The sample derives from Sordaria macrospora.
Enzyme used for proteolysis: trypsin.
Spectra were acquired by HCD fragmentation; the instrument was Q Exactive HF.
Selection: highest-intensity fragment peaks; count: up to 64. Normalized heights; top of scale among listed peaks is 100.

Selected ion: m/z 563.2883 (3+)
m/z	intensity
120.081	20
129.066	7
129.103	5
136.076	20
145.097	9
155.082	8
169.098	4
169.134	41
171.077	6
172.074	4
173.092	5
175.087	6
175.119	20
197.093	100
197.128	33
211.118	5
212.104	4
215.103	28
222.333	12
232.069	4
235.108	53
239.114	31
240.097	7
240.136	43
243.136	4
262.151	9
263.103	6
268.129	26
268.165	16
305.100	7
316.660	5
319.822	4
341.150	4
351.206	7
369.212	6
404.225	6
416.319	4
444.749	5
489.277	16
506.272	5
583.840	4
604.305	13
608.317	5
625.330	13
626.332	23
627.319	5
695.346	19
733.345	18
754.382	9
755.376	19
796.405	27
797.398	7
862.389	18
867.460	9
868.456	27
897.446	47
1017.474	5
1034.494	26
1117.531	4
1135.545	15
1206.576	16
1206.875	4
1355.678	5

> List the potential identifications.
[+42.0106]-ATAPVATHTTSNATFR (99%)

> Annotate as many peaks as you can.
y1: 175.119
y5: 608.317
y6: 695.346
y7: 796.405
y8: 897.446
y9: 1034.494
y10: 1135.545
y11: 1206.576
b2: 215.103
y9-NH3: 1017.474
y10-H2O: 1117.531
b2-H2O: 197.093
b3-H2O: 268.129
int(APV): 268.165
int(TAPV): 369.212
int(PVATH): 506.272
Imm-F: 120.081

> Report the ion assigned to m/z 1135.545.
You are looking at y10 at m/z 1135.545, which corresponds to the last 10 residues (THTTSNATFR), charge 1+.

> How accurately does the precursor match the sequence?
m/z (calc) = 563.2848; error = +6.2 ppm.

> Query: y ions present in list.
y1, y5, y6, y7, y8, y9, y10 and y11.

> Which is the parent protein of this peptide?
T-complex protein 1 subunit delta (SMACR_00605, A0A8S8ZHD3), residues 2 to 17.